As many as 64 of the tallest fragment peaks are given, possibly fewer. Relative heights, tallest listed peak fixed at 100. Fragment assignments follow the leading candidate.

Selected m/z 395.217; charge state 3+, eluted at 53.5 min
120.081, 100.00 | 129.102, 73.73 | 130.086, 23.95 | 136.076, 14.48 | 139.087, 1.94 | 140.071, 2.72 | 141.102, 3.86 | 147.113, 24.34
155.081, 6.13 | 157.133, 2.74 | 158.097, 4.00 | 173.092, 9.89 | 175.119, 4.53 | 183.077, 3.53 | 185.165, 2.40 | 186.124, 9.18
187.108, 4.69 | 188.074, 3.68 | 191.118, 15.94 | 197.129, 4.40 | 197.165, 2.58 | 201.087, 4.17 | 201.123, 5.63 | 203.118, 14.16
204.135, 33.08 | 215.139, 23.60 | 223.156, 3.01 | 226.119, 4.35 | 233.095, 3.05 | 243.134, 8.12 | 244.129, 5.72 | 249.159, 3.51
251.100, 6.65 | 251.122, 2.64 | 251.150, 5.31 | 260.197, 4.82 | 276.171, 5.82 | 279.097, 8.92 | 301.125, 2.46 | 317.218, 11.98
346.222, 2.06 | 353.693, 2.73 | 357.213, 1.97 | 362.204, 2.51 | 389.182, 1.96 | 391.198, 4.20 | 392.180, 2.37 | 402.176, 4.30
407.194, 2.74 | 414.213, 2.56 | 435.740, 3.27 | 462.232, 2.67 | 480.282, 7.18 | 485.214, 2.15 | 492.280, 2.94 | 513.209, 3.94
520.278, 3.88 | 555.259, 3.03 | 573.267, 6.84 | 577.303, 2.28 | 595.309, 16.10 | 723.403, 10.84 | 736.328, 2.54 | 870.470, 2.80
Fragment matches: 147.11 -> y1 +K | 204.14 -> y2 +G | 317.22 -> y3 +L | 480.28 -> y4 +Y | 595.31 -> y5 +D | 723.40 -> y6 +K | 362.20 -> y6^2 | 870.47 -> y7 +F | 435.74 -> y7^2 | 243.13 -> b2 +LE | 129.10 -> y1-H2O | 130.09 -> y1-NH3 | 186.12 -> y2-H2O | 187.11 -> y2-NH3 | 577.30 -> y5-H2O | 353.69 -> y6-NH3^2 | 215.14 -> a2 | 173.09 -> internal-EA-CO | 183.08 -> internal-EA-H2O | 201.09 -> internal-EA | 244.13 -> internal-KD | 276.17 -> internal-FK | 279.10 -> internal-DY | 391.20 -> internal-FKD | 392.18 -> internal-DYL | 407.19 -> internal-KDY | 462.23 -> internal-AFKD | 520.28 -> internal-KDYL | 120.08 -> imm F | 136.08 -> imm Y
Best match: LEAFKDYLGK
Est. probability: 99%
Calculated monoisotopic mass: 1182.6285 Da; Intensity explained: 75%; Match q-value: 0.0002; Protein's organism: Treponema denticola; Residues the ladder does not order: L1-E2

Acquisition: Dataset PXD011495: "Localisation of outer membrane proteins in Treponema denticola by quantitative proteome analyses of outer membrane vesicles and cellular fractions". Organism of origin: Treponema denticola ATCC 35405. Digestion enzyme: trypsin. Measured on Q Exactive.